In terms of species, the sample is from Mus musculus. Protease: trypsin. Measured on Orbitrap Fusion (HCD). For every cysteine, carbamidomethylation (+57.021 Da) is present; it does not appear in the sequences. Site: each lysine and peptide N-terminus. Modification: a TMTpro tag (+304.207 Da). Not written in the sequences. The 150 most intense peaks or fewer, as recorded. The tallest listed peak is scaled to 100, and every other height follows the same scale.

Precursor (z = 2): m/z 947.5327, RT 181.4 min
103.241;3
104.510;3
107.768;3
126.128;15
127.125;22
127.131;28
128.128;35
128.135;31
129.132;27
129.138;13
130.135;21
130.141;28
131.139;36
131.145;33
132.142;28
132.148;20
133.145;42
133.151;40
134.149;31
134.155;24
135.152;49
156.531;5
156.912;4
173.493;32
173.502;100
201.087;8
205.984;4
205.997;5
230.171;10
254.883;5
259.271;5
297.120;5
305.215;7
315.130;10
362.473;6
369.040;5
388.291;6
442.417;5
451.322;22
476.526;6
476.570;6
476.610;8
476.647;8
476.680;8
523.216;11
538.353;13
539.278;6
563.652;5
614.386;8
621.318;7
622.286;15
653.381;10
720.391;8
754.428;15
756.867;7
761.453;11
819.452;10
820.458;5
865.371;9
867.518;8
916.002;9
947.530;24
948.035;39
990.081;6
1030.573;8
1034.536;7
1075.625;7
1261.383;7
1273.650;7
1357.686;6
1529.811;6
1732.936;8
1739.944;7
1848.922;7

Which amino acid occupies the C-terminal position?
Lysine, K.

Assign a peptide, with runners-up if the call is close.
1) DGGSVVGASVFYK (almost certain)

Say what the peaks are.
{"135.152": "tag reporter", "133.145": "tag reporter", "133.151": "tag reporter", "948.035": "parent²⁺ isotope", "131.139": "tag reporter", "128.128": "tag reporter", "131.145": "tag reporter", "134.149": "tag reporter", "128.135": "tag reporter", "132.142": "tag reporter", "127.131": "tag reporter", "130.141": "tag reporter", "129.132": "tag reporter", "947.530": "parent²⁺", "134.155": "tag reporter", "451.322": "y1", "127.125": "tag reporter", "130.135": "tag reporter", "132.148": "tag reporter", "126.128": "tag reporter", "129.138": "tag reporter", "761.453": "y3", "819.452": "b6", "614.386": "y2", "720.391": "b5", "1075.625": "y7", "305.215": "whole tag", "621.318": "b4", "1034.536": "b9", "820.458": "b6 isotope"}

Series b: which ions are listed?
b4, b5, b6 and b9.

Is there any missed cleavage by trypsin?
Missed sites: 0.

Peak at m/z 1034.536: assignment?
That peak, m/z 1034.536, is b9: the first 9 residues (DGGSVVGAS), charge 1+.